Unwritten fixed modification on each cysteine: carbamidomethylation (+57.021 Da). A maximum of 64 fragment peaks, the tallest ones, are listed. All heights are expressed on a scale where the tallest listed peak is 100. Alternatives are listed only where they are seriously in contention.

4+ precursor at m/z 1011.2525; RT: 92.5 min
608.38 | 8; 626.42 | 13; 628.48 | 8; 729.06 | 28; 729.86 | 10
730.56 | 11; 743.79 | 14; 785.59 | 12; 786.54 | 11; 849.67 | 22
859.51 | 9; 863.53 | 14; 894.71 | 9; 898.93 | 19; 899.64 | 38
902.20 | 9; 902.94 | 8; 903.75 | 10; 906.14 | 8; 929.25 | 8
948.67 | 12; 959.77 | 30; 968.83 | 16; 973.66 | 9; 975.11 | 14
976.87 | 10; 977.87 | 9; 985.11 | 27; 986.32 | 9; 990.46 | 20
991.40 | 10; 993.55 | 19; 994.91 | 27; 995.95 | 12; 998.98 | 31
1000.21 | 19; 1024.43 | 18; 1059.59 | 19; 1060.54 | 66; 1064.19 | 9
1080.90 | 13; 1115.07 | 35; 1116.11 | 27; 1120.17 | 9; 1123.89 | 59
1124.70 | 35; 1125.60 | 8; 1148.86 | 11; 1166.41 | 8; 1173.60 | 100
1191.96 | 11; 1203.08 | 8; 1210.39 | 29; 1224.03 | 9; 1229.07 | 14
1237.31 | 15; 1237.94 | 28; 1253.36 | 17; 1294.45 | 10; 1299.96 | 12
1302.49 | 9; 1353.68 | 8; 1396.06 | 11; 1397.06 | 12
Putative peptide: unassigned
Measured neutral mass: 4040.981 Da

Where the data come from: The sample originates from Mus musculus. Sample conditions: strain: C57BL/6J; material: soleus muscle; treatment: hindlimb unloading. The digest was prepared with trypsin. Instrument used: LTQ Orbitrap Elite. Fragments were measured at unit resolution, so match them within 0.5 m/z.